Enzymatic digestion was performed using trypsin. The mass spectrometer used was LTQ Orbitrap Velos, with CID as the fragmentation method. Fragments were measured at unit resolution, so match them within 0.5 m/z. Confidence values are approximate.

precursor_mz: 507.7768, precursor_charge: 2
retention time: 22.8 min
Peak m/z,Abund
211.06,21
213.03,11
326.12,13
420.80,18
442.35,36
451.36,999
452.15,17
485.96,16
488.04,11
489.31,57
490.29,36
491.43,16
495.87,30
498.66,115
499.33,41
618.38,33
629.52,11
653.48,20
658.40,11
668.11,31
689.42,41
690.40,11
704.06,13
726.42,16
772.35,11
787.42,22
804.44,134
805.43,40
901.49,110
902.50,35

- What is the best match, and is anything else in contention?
  IPDAEAATVK (99%)

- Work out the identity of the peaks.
  y9^2+: 451.36
y8: 804.44
prec-H2O^2+: 498.66
y9: 901.49
y5: 489.31
y7: 689.42
y8 iso1: 805.43
y9-H2O^2+: 442.35
y9 iso1: 902.50
y6: 618.38
y8-NH3: 787.42
b2: 211.06
y7 iso1: 690.40